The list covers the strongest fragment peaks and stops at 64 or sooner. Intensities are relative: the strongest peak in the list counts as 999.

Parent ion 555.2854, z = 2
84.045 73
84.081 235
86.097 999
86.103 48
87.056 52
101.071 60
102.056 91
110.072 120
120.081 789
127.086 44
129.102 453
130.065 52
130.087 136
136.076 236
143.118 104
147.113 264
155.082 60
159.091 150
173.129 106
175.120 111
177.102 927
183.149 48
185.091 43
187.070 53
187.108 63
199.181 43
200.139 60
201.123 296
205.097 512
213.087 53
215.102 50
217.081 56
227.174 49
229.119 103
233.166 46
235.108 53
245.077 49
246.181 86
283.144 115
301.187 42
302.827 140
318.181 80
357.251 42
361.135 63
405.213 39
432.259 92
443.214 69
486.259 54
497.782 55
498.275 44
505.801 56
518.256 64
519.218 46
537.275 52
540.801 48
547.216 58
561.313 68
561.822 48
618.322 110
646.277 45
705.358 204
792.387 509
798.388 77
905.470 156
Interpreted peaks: imm E-18 at 84.045 | imm K-17 at 84.081 | imm L/I at 86.097 | imm E at 102.056 | imm F at 120.081 | y1-18 at 129.102 | y1-17 at 130.087 | y1 at 147.113 | imm W at 159.091 | int. LS-28 at 173.129 | a2 at 177.102 | int. GE at 187.070 | int. LS at 201.123 | b2 at 205.097 | y2 at 246.181 | b3 at 318.181 | int. SSGE at 361.135 | b4 at 405.213 | y3 at 432.259 | y9-17(2+) at 518.256 | y5 at 618.322 | y6 at 705.358 | y7 at 792.387 | y8 at 905.470
Candidate: GFLSSGEWVK (near certain, 99%)
Chemical formula: C52H76N12O15
Monoisotopic mass: 1108.5553 Da
Matched intensity: 71%
Backbone bonds with an ion: 7 of 9
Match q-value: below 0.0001
Taxon: Mus musculus
Measured neutral mass: 1108.556 Da

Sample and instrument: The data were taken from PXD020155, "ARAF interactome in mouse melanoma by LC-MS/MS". The biological source of the sample is Mus musculus. Conditions of this sample: strain: NRAS-mutated mouse melanoma cells; material: cultured melanoma cells; medium: HAM F-12 with 10% fetal bovine serum; extract: anti-ARAF immunoprecipitation, on-bead tryptic digest. The sample was digested using trypsin. Instrument used: Q Exactive HF-X. Fragmentation used: HCD.